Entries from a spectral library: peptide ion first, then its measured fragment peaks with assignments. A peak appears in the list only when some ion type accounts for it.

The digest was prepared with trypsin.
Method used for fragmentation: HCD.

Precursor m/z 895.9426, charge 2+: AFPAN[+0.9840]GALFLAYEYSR
[1048.509, 100] y8
[1404.678, 98] y12
[901.441, 92] y7
[169.097, 81] int. PA
[788.358, 78] y6
[120.081, 76] immonium F
[141.102, 74] int. PA-28
[191.118, 58] a2
[717.320, 51] y5
[1161.591, 46] y9
[284.124, 42] int. PAN[+0.9840]
[1289.644, 39] y11
[244.093, 36] int. AN[+0.9840]G
[136.076, 36] immonium Y
[1475.707, 35] y13
[412.183, 31] int. PAN[+0.9840]GA
[1232.637, 19] y10
[175.119, 18] y1
[787.392, 17] y14^2 isotope
[525.269, 14] int. PAN[+0.9840]GAL
[341.147, 14] int. PAN[+0.9840]G
[786.890, 13] y14^2
[425.215, 11] y3
[219.113, 10] b2
Assignment confidence: very high